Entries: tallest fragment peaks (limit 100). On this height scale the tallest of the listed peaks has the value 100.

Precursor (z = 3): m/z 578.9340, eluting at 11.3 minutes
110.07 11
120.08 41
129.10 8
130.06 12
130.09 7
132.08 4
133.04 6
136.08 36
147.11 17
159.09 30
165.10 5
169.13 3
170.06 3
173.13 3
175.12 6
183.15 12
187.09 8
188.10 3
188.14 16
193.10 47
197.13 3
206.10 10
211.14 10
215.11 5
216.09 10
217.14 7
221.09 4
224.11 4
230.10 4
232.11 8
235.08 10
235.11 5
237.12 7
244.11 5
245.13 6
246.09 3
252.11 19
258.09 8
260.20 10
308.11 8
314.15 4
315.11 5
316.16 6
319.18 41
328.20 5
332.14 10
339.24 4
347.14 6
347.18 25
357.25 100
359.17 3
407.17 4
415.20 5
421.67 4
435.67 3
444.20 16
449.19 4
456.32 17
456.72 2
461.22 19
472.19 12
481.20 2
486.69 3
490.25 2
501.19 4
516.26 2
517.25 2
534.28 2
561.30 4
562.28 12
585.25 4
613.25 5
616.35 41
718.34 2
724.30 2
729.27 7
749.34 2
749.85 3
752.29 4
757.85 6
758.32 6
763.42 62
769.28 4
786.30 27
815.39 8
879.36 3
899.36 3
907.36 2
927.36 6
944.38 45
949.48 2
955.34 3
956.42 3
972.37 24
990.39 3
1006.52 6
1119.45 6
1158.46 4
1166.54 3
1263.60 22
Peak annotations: {"y1": 147.11, "y2": 260.20, "y3": 357.25, "y4": 456.32, "y5": 616.35, "y6": 763.42, "y8": 1006.52, "y9": 1166.54, "y10": 1263.60, "y12²⁺": 757.85, "b2": 221.09, "b4": 472.19, "b6": 729.27, "b7": 786.30, "b8": 972.37, "b8²⁺": 486.69, "b9": 1119.45, "y1-H2O": 129.10, "y1-NH3": 130.09, "y3-H2O": 339.24, "y12-NH3²⁺": 749.34, "b7-NH3": 769.28, "b8-NH3": 955.34, "a2": 193.10, "a4": 444.20, "a8": 944.38, "internal VP-CO": 169.13, "internal PL-CO": 183.15, "internal VP": 197.13, "internal PL": 211.14, "internal NH-CO": 224.11, "internal PC[Carbamidomethyl]-CO": 230.10, "internal GW": 244.11, "internal NH": 252.11, "internal PC[Carbamidomethyl]": 258.09, "internal FC[Carbamidomethyl]": 308.11, "internal PC[Carbamidomethyl]G": 315.11, "internal FC[Carbamidomethyl]V": 407.17, "internal PC[Carbamidomethyl]GW": 501.19, "H immonium": 110.07, "F immonium": 120.08, "C(cam) immonium": 133.04, "Y immonium": 136.08, "W immonium": 159.09}
Peptide matches:
  GYNHPC[Carbamidomethyl]GWFC[Carbamidomethyl]VPLK (firm)
Modifications: carbamidomethylation on C6 and carbamidomethylation on C10
Formula: C80H111N21O19S2
Error: -0.3 ppm
Intensity explained: 67%
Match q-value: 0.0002

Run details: Proteolysis was carried out with trypsin. MS/MS acquired on Orbitrap Fusion Lumos.